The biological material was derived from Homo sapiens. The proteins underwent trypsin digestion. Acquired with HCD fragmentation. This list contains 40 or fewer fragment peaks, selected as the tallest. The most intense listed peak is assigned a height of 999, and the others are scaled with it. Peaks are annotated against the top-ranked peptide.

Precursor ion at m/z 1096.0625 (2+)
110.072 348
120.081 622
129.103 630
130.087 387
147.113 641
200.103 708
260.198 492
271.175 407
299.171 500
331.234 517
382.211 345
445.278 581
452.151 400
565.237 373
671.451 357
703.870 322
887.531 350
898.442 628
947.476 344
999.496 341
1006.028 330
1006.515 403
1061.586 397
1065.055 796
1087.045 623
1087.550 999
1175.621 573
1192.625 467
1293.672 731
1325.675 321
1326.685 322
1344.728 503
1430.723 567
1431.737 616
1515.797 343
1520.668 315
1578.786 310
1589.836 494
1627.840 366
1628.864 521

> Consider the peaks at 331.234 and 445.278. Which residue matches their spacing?
The gap equals 114.044 and corresponds to asparagine (N), which has a residue mass of 114.043.

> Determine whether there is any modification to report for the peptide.
The answer is no.

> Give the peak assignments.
{"y1": 147.11, "y2": 260.20, "y3": 331.23, "y4": 445.28, "y6": 671.45, "y8": 887.53, "y10": 1061.59, "y11": 1192.63, "y12": 1293.67, "y13": 1430.72, "b3": 200.10, "b4": 299.17, "b9": 898.44, "b10": 999.50, "b15": 1520.67, "y1-H2O": 129.10, "y1-NH3": 130.09, "a4": 271.18, "p-H2O++": 1087.05, "p-NH3++": 1087.55, "imm(H)": 110.07, "imm(F)": 120.08, "y13 iso1": 1431.74}

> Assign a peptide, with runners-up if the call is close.
GAAVSLDFHTMSSTDLLNALK, 0.99